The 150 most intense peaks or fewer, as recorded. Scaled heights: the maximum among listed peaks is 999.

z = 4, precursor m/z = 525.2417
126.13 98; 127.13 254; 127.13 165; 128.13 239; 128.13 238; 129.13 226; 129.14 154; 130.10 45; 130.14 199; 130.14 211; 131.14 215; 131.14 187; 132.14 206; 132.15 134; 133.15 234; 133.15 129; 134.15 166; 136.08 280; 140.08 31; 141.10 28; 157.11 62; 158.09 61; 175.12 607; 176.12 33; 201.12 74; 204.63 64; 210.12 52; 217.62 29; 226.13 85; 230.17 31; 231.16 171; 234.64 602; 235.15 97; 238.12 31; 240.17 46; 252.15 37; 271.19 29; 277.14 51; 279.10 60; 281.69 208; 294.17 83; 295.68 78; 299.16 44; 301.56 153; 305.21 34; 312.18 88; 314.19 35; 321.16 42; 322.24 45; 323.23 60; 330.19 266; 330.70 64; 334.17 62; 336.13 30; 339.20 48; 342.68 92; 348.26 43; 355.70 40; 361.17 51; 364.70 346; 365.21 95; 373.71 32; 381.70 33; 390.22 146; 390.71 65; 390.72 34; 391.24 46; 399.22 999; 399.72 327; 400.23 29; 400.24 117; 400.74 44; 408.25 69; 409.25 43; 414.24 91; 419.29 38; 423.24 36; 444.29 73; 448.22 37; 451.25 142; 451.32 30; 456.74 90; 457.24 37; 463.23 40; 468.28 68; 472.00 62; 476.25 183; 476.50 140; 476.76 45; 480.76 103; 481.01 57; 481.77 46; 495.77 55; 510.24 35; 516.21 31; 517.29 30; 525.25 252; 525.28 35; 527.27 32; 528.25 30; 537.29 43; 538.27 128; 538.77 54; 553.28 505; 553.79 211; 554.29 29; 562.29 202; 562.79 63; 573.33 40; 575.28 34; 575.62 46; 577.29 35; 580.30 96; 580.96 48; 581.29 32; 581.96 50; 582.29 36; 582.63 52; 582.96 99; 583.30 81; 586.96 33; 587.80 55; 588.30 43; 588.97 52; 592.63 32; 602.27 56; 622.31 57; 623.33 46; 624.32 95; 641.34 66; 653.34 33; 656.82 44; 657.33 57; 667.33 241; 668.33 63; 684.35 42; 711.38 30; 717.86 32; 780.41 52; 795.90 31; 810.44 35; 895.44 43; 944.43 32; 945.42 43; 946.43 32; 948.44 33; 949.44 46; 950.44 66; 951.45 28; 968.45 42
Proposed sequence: [TMTpro]-RES[Phospho]S[Phospho]VYDISEHRR
Probability correct: 98%
Lower-ranked matches: none in contention
Molecular formula: C75[13C]7H135N25[15N]2O33P2; Mass error: +0.5 ppm; Share of listed intensity explained: 60%; Cleavages seen: 10 of 12; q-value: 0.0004; From protein: Glutamate receptor ionotropic, NMDA 2B (Grin2b, Q01097); Protein positions: 927-939; Species: Mus musculus; Precursor neutral mass: 2096.938 Da
Peak identities:
- reporter ion, 126.13
- reporter ion, 127.13
- reporter ion, 127.13
- reporter ion, 128.13
- reporter ion, 128.13
- reporter ion, 129.13
- reporter ion, 129.14
- reporter ion, 130.14
- reporter ion, 130.14
- reporter ion, 131.14
- reporter ion, 131.14
- reporter ion, 132.14
- reporter ion, 132.15
- reporter ion, 133.15
- reporter ion, 133.15
- reporter ion, 134.15
- immonium Y, 136.08
- y1-H2O, 157.11
- y1-NH3, 158.09
- y1, 175.12
- y1 isotope, 176.12
- int. IS, 201.12
- y3-NH3++, 226.13
- b1++, 231.16
- y3++, 234.64
- y3++ isotope, 235.15
- int. YD, 279.10
- int. HR, 294.17
- b2++, 295.68
- y4++, 299.16
- cleaved tag, 305.21
- y2-NH3, 314.19
- b3-H3PO4++, 330.19
- b3-H3PO4++ isotope, 330.70
- y5-NH3++, 334.17
- y5++, 342.68
- y6-H2O++, 390.22
- y6-NH3++, 390.71
- y6-H2O++ isotope, 390.72
- y6++, 399.22
- y6++ isotope, 399.72
- y6++ 2nd isotope, 400.23
- y7-NH3++, 448.22
- y3-NH3, 451.25
- y7++, 456.74
- y7++ isotope, 457.24
- b5-H3PO4++, 463.23
- y3, 468.28
- int. SEHR, 510.24
- y8++, 538.27
- y8++ isotope, 538.77
- b2-NH3, 573.33
- y4-NH3, 580.30
- y9++, 587.80
- y9++ isotope, 588.30
- b7-H3PO4++, 602.27
- y10-H3PO4++, 622.31
- y5-NH3, 667.33
- y5-NH3 isotope, 668.33
- y5, 684.35
- y6-NH3, 780.41
- y7-NH3, 895.44

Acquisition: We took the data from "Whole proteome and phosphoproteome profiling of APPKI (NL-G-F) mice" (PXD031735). Organism of origin: Mus musculus. Conditions of this sample: material: brain. The proteins had been digested by trypsin. Instrument used: Q Exactive HF. Fragmentation used: HCD.